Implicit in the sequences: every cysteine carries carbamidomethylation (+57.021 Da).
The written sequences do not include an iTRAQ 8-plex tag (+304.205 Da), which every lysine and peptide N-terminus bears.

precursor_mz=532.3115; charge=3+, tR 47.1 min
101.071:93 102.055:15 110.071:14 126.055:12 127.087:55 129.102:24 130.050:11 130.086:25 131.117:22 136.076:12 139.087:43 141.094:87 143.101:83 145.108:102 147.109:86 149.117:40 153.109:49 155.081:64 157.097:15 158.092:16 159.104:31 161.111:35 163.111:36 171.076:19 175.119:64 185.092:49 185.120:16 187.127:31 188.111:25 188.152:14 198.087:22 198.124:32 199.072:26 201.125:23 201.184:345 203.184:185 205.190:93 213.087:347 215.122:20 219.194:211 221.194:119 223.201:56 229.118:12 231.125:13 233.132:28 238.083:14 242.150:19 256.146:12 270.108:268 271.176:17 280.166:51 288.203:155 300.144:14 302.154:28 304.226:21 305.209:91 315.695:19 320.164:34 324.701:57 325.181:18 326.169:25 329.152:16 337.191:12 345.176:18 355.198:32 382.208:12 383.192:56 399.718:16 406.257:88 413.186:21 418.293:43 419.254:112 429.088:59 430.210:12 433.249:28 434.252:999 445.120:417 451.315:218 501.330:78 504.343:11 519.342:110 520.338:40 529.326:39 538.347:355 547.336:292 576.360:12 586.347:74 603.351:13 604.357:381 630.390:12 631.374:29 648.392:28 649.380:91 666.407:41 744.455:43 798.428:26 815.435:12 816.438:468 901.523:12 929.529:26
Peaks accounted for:
y1: 451.315
y2: 538.347
y3: 666.407
b1: 434.252
b2: 547.336
b3: 604.357
b5: 816.438
b6: 929.529
y2-18: 520.338
y3-18: 648.392
y3-17: 649.380
y3-18^2: 324.701
b2-18: 529.326
b3-18: 586.347
b5-18: 798.428
a1: 406.257
a2: 519.342
a3: 576.360
a6: 901.523
int. GP-28: 127.087
int. GP: 155.081
int. PD-28: 185.092
int. DL-28: 201.125
int. PD: 213.087
int. DL: 229.118
int. LQ: 242.150
int. GPD: 270.108
int. PDL: 326.169
int. LGPD: 383.192
Q immonium: 101.071
E immonium: 102.055
intact tag: 305.209
Possible sequences:
1) ELGPDLQSK (prob. 0.99)
Mods: only the fixed ones
Chemical formula: C56[13C]14H119N17[15N]2O22
Matched intensity: 57%
Bond coverage: 7 of 8
Protein: Microtubule crosslinking factor 1 (Mtcl1, A0A8I6AVZ7)
Residues whose order the peaks leave open: P4-D5

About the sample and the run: Biological source: Rattus rattus. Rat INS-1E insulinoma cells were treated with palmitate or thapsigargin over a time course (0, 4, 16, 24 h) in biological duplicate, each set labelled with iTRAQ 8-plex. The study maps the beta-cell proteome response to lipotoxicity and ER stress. Sample conditions: material: INS-1E insulinoma cells; strain: INS-1E. The digestion used trypsin. Spectra from LTQ Orbitrap Velos, fragmentation method HCD.